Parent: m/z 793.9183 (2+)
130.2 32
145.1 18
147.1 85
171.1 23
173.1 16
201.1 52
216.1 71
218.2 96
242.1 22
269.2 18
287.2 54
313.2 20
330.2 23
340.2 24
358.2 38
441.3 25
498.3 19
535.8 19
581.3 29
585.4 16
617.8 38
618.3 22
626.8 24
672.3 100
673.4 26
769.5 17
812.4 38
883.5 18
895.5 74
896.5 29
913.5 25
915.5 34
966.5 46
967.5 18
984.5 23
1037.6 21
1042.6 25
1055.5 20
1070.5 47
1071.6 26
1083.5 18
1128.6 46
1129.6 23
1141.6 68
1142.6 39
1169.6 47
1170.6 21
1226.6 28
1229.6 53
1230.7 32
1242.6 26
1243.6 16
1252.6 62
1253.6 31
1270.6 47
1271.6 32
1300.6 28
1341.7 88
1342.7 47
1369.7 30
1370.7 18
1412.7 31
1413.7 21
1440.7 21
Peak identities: 145.1 is b2, 147.1 is y1, 216.1 is b3, 218.2 is y2, 269.2 is b4-H2O, 287.2 is b4, 330.2 is a5, 340.2 is b5-H2O, 358.2 is b5, 441.3 is b6-H2O, 498.3 is b7-H2O, 535.8 is b12++, 585.4 is b13++, 672.3 is b8, 673.4 is b8 isotope, 769.5 is b9, 915.5 is y9, 1042.6 is a12, 1070.5 is b12, 1071.6 is y10, 1128.6 is y11, 1129.6 is y11 isotope, 1169.6 is b13, 1170.6 is b13 isotope, 1229.6 is y12, 1230.7 is y12 isotope, 1242.6 is a14, 1270.6 is b14, 1271.6 is b14 isotope, 1300.6 is y13, 1369.7 is b15, 1370.7 is b15 isotope, 1440.7 is b16
Proposed peptides:
1. SGAAATGRPPGFVTVAQ (prob. 0.99)
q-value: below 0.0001
From protein: UPF0367 protein Tery_1229 (Tery_1229, Q116J4)
Residues: 72-88
Observed mass: 1585.822 Da
Order not shown by the fragments: S1-G2, P10-F12

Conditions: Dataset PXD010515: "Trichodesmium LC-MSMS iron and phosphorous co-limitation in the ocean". Species of origin: Trichodesmium erythraeum IMS101. Recorded for this sample: strain: IMS101. Proteins were digested with trypsin. Mass spectrometer: Orbitrap Fusion. Fragment masses are of low resolution, good to about 0.5 m/z.